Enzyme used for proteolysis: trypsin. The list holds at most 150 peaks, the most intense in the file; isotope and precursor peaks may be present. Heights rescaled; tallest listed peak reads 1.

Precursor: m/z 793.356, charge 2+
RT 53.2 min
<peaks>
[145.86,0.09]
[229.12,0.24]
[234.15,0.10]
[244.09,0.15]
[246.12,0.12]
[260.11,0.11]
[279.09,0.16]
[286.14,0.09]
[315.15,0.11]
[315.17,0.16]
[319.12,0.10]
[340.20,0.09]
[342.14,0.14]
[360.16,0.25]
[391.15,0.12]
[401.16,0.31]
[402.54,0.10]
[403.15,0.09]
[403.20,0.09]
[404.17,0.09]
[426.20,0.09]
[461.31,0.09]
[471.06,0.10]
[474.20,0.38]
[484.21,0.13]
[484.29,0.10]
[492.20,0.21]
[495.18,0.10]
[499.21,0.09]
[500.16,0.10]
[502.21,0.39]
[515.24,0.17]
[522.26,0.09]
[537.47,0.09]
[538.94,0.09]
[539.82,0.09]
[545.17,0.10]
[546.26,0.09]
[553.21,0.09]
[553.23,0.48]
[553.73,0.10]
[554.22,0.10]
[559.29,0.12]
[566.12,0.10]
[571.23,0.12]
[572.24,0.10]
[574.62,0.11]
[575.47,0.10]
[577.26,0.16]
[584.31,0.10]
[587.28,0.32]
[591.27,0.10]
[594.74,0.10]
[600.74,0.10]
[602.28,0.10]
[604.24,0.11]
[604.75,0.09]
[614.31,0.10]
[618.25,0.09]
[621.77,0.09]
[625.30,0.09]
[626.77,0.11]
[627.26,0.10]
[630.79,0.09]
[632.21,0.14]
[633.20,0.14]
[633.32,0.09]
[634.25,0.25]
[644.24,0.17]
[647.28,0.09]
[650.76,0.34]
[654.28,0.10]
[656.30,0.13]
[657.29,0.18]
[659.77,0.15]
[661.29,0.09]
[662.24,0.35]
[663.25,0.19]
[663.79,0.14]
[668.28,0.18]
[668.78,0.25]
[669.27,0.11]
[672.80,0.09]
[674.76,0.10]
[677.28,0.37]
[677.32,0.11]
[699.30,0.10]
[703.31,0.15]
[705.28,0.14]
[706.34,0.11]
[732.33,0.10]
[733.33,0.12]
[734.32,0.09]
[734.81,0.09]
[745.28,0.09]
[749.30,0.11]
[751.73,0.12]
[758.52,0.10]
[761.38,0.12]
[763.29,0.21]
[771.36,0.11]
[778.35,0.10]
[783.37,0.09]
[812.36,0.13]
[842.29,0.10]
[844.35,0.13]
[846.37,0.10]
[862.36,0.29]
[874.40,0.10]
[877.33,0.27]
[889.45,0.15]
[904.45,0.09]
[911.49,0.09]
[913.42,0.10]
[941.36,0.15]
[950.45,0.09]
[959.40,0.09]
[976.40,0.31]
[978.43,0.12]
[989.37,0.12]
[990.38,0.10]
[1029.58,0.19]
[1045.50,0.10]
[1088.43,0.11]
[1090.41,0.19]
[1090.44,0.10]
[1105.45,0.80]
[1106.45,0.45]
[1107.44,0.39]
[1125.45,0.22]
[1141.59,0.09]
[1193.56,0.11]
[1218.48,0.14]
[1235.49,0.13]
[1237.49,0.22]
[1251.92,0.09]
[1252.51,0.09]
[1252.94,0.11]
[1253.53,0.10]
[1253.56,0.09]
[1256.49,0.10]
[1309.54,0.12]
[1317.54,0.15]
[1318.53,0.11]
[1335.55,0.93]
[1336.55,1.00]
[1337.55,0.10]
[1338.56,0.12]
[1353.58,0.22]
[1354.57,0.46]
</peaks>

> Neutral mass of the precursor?
Result 1584.697 Da; calc: (m/z − 1.00728) × 2.

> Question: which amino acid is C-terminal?
Threonine (T)

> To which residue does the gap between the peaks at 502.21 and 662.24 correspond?
The interval measures 160.03 and matches cysteine (C) with carbamidomethylation, residue mass 160.03.

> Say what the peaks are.
b2 +VE 229.12, b3 +G 286.14, b4 +D 401.16, b5 +T 502.21, b6 +C(+57.02) 662.24, b8 +SL 862.36, b9 +N 976.40, b10 +E 1105.45, b11 +F 1252.51, b12 +T 1353.58, y6-H2O 706.34, b5-H2O 484.21, b6-H2O 644.24, b8-H2O 844.35, b10-NH3 1088.43, b11-NH3 1235.49, b12-H2O 1335.55, b12-NH3 1336.55, a6 634.25, int(SLN) 315.17, int(EGDT) 403.15, b6 13C 663.25, b10 13C 1106.45, b12-NH3 13C 1337.55, b12-NH3 13C2 1338.56

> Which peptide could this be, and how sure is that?
VEGDTC(+57.02)SLNEFTIT, 99%

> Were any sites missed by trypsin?
No missed sites.

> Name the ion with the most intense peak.
m/z 1336.55: b12-NH3, the first 12 residues (VEGDTCSLNEFT), charge 1+ after loss of ammonia.

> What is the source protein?
Sarcoplasmic/endoplasmic reticulum calcium ATPase 2 (ATP2A2, P16615), residues 372 to 385.

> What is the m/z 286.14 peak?
Assignment for m/z 286.14: b3, i.e. the first 3 residues (VEG), charge 1+.